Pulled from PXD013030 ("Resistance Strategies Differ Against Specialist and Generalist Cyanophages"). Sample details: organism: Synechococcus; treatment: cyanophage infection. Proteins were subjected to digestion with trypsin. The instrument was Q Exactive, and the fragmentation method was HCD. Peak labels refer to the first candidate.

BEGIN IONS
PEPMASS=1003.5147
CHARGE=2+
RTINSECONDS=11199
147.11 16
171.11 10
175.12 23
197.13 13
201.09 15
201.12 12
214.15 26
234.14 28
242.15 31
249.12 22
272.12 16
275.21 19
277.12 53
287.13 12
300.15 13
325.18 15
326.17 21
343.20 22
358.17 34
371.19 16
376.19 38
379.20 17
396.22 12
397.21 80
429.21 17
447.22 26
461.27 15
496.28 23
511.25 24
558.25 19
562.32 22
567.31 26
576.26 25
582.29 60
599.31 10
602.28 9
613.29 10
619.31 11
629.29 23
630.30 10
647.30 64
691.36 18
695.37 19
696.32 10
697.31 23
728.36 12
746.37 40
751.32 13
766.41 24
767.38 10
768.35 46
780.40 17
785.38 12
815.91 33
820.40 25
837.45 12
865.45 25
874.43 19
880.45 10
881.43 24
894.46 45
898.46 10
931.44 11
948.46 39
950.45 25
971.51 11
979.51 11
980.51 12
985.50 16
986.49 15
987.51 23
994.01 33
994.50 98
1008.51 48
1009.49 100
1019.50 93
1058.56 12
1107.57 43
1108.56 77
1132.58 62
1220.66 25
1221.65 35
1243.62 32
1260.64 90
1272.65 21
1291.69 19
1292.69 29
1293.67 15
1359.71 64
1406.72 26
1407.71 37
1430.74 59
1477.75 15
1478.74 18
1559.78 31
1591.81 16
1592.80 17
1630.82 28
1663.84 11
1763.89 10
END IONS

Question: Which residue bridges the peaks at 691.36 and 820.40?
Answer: The gap amounts to 129.04; the matching residue is glutamate (E) at residue mass 129.04.

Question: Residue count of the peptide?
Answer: 18 residues long.

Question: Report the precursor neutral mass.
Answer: In daltons, 2005.015, from (m/z − 1.00728) × 2.

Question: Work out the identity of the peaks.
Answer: 994.50 precursor-H2O²⁺, 1019.50 y9, 1260.64 y11, 647.30 b6, 1359.71 y12, 1132.58 y10, 1430.74 y13, 277.12 b2, 746.37 b7, 948.46 y8, 376.19 b3, 358.17 b3-H2O, 815.91 y15²⁺, 1243.62 y11-NH3, 1559.78 y14, 242.15 internal-QL, 1630.82 y15, 214.15 internal-QL-CO, 447.22 b4, 865.45 y16²⁺, 576.26 b5, 820.40 y7, 629.29 b6-H2O, 987.51 b9, 562.32 y5, 249.12 a2, 874.43 b8, 275.21 y2, 558.25 b5-H2O, 691.36 y6, 780.40 y14²⁺, 429.21 b4-H2O, 371.19 internal-VAEA, 147.11 y1, 272.12 internal-AEA, 461.27 y4, 201.09 internal-AE, 300.15 internal-VAE, 728.36 b7-H2O, 1058.56 b10, 931.44 y8-NH3, 619.31 a6, 171.11 internal-VA

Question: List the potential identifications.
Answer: EFVAEAVQLAQEETGEKK [very likely]